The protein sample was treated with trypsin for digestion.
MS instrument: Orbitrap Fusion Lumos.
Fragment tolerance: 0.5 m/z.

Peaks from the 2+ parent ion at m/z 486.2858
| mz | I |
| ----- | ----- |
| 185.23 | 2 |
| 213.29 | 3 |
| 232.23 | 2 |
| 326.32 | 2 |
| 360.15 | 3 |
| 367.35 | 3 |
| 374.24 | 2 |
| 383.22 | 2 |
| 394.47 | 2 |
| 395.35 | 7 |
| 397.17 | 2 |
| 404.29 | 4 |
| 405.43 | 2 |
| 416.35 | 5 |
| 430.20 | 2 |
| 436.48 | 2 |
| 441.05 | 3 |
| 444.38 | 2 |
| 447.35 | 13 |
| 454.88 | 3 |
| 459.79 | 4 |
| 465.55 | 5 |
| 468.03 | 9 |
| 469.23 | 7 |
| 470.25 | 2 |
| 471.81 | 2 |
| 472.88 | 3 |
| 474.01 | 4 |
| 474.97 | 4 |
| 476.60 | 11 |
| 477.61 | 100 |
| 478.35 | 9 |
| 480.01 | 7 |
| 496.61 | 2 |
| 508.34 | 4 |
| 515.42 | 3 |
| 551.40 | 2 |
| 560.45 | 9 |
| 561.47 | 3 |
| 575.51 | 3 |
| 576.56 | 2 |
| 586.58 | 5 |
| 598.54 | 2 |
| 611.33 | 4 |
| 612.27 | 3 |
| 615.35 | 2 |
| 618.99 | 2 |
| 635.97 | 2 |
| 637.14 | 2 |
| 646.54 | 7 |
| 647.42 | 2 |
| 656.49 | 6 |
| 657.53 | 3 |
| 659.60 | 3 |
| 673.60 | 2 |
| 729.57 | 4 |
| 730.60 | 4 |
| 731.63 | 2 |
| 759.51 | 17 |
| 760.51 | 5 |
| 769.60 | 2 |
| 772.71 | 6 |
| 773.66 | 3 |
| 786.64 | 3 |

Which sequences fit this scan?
{"QLGLISANR": "99%"}

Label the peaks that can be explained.
y3 (360.15); b4-NH3 (395.35); y4 (447.35); prec-H2O++ (477.61); b5-NH3 (508.34); y5 (560.45); y5 13C (561.47); y6-NH3 (656.49); y6-NH3 13C (657.53); y6 (673.60); y7 (730.60); y7 13C (731.63)

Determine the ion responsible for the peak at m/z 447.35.
m/z 447.35 represents y4, namely the last 4 residues (SANR), charge 1+.

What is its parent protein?
Legume lectin domain-containing protein (SELMODRAFT_414515, D8RT08), residues 124 to 132; the same sequence is also encoded elsewhere (other genes: 1).

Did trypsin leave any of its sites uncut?
None were missed.

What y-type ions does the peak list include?
y3, y4, y5, y6 and y7.